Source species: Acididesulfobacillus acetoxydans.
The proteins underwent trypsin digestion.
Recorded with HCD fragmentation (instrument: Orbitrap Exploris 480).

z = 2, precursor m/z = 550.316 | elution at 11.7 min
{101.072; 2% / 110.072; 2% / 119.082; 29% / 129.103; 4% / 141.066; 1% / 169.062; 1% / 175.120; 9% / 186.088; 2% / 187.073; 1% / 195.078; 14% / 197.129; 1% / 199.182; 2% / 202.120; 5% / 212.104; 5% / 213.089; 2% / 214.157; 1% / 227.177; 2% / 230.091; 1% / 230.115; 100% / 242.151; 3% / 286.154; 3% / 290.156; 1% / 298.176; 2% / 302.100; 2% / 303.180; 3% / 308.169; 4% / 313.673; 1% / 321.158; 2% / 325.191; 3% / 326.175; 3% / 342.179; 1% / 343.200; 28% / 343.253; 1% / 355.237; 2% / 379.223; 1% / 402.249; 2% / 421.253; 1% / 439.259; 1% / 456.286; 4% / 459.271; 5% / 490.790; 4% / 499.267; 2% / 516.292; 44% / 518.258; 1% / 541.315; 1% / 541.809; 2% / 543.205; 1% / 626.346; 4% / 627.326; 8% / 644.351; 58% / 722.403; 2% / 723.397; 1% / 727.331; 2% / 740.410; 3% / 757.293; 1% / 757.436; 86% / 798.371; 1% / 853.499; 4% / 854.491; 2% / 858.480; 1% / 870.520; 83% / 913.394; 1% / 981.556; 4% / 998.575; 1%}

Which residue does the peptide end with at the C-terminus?
The residue is arginine (R).

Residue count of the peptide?
Residues: 10.

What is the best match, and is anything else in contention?
TQILQGGVQR - 99%

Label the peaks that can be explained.
imm. Q (101.072); y1 (175.120); int QG (186.088); int IL-CO (199.182); a2 (202.120); b2-H2O (212.104); b2-NH3 (213.089); int QI-CO (214.157); int IL (227.177); b2 (230.115); int QI (242.151); y2-NH3 (286.154); y2 (303.180); b3-H2O (325.191); b3-NH3 (326.175); int QGGV (342.179); b3 (343.200); int QIL (355.237); y7++ (379.223); y3 (402.249); b4-NH3 (439.259); b4 (456.286); y4 (459.271); y5-NH3 (499.267); y5 (516.292); precursor-H2O++ (541.315); precursor-NH3++ (541.809); y6-NH3 (627.326); y6 (644.351); y7-NH3 (740.410); y7 (757.436); y8-NH3 (853.499); y8 (870.520); y9-NH3 (981.556); y9 (998.575)

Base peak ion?
m/z 230.115 is due to b2, that is, the first 2 residues (TQ), charge 1+.

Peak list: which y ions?
y1, y2, y3, y4, y5, y6, y7, y8 and y9.

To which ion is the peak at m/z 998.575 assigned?
The peak at m/z 998.575 is y9: the last 9 residues (QILQGGVQR), charge 1+.

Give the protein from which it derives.
Ketoisovalerate oxidoreductase subunit VorB (DEACI_0621, A0A8S0Y1U5), residues 346 to 355.